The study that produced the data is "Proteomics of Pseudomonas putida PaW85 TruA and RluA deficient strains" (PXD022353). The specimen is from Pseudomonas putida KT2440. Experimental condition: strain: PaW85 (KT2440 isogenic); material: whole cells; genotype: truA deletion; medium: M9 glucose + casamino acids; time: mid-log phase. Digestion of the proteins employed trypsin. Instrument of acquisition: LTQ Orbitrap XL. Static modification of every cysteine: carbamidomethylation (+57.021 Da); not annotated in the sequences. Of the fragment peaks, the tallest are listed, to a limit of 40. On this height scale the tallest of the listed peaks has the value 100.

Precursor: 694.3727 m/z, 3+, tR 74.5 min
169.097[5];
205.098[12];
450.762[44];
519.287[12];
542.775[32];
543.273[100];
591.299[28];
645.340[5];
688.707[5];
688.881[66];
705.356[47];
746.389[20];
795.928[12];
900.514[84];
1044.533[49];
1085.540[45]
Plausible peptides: {"FGASKVDPLEHPAVKEASAK": 0.90}
Modifications: none | Matched intensity: 68% | Cleavages seen: 6 of 19 | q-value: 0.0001 | Organism: Pseudomonas putida
Interpreted peaks:
y9	900.514
y9(2+)	450.762
y10(2+)	519.287
y13(2+)	688.881
y14(2+)	746.389
y15(2+)	795.928
b2	205.098
b7	705.356
b10	1044.533
b11(2+)	591.299
int. PA	169.097
int. PLEHPA	645.340